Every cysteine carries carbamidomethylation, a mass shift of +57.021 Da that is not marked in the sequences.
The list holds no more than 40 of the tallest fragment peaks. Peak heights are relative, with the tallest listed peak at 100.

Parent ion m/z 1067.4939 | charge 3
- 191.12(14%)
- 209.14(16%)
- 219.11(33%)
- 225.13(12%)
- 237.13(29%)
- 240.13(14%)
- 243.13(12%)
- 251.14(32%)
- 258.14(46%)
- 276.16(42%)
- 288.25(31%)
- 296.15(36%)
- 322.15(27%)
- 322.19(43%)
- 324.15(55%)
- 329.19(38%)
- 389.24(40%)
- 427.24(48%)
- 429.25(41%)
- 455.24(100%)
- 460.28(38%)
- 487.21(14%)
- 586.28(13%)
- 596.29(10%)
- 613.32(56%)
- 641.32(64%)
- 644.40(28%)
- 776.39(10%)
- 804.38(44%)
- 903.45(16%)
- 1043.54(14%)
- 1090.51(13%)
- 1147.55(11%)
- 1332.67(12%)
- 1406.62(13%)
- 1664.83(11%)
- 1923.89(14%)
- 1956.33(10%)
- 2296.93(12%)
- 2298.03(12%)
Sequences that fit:
  AFVHWYVGEGMEEGEFSEAREDLAALEK at M+1	30%
  AFVHWYVGEGMEEGEFSEAR(+0.98)EDLAALEK	5%
Either deamidation, or the instrument picked a heavier isotope.
Observed mass: 3199.460 Da (M+1 peak)
Interpreted peaks (best match):
- 191.12(14%) a2
- 209.14(16%) int(VH-CO)
- 219.11(33%) b2
- 225.13(12%) none
- 237.13(29%) int(VH)
- 240.13(14%) none
- 243.13(12%) int(LE)
- 251.14(32%) none
- 258.14(46%) y2-H2O
- 276.16(42%) y2
- 288.25(31%) none
- 296.15(36%) int(HW-CO)
- 322.15(27%) none
- 322.19(43%) none
- 324.15(55%) int(HW)
- 329.19(38%) none
- 389.24(40%) y3
- 427.24(48%) a4
- 429.25(41%) none
- 455.24(100%) b4
- 460.28(38%) y4
- 487.21(14%) int(HWY)
- 586.28(13%) int(VHWY)
- 596.29(10%) none
- 613.32(56%) a5
- 641.32(64%) b5
- 644.40(28%) y6
- 776.39(10%) a6
- 804.38(44%) b6
- 903.45(16%) b7
- 1043.54(14%) none
- 1090.51(13%) none
- 1147.55(11%) none
- 1332.67(12%) none
- 1406.62(13%) b12
- 1664.83(11%) y15
- 1923.89(14%) none
- 1956.33(10%) none
- 2296.93(12%) none
- 2298.03(12%) none

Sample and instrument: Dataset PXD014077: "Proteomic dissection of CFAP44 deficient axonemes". organism=Leishmania mexicana MHOM/GT/2001/U1103. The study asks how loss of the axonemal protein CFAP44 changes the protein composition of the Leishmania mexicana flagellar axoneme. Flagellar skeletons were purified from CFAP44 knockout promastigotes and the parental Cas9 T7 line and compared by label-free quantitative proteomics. The sample: strain: MHOM/GT/2001/U1103 Cas9 T7; material: flagellar skeletons (axonemes) of promastigotes; genotype: parental (Cas9 T7); extract: detergent- and salt-insoluble flagellar skeleton fraction. The proteins underwent trypsin digestion. Fragmentation was carried out by HCD, with Q Exactive as the instrument.